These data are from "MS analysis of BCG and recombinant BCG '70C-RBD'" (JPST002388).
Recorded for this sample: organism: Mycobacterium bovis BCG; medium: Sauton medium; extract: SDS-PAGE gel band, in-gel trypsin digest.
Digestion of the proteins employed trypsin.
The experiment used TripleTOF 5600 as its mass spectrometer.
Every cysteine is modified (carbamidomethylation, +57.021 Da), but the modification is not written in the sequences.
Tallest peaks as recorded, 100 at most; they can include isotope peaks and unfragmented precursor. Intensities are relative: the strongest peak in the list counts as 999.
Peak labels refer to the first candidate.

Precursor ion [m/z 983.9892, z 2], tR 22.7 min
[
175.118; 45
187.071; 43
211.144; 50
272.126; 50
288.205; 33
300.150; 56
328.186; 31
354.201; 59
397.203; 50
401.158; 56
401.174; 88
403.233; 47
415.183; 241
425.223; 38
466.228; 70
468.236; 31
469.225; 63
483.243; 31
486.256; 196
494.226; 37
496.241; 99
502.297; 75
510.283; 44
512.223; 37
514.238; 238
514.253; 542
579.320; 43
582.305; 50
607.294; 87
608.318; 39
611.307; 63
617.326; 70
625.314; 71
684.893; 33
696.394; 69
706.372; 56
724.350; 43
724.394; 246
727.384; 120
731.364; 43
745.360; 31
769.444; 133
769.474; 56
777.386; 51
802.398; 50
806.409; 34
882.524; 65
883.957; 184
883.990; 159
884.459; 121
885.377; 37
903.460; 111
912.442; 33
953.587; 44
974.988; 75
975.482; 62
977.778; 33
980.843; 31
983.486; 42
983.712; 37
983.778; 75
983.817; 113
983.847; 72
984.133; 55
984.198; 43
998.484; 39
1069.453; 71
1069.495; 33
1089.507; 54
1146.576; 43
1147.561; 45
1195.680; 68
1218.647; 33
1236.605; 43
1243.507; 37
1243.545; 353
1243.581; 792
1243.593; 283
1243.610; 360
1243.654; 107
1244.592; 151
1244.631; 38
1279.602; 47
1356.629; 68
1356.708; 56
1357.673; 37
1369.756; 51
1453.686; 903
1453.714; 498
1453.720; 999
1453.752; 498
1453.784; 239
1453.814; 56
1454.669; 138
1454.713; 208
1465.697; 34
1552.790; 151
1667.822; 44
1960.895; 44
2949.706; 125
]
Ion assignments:
| m/z | ion |
|---|---|
| 175.118 | y1 +R |
| 403.233 | y3 +LD |
| 502.297 | y4 +V |
| 617.326 | y5 +D |
| 731.364 | y6 +N |
| 802.398 | y7 +A |
| 903.460 | y8 +T |
| 1089.507 | y10 +GE |
| 1146.576 | y11 +G |
| 1243.593 | y12 +P |
| 1356.708 | y13 +L |
| 1453.720 | y14 +P |
| 727.384 | y14(2+) |
| 1552.790 | y15 +V |
| 1667.822 | y16 +D |
| 187.071 | b2 +GE |
| 300.150 | b3 +L |
| 415.183 | b4 +D |
| 514.253 | b5 +V |
| 611.307 | b6 +P |
| 724.394 | b7 +L |
| 1236.605 | b13 |
| 1465.697 | b15 +ND |
| 272.126 | y2-18 |
| 496.241 | b5-18 |
| 706.372 | b7-18 |
| 1147.561 | b12-18 |
| 486.256 | a5 |
| 696.394 | a7 |
| 974.988 | precursor-18(2+) |
| 328.186 | internal LDV |
| 975.482 | precursor-18(2+)+i |
| 1244.592 | y12+i |
Assignment: GELDVPLPGGETANDVLDR (almost certain, 99%)
PTMs: none | Molecular formula: C83H135N23O32 | Calculated mass: 1965.9643 Da | Bonds covered: 15 of 18 | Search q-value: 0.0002 | Measured neutral mass: 1965.964 Da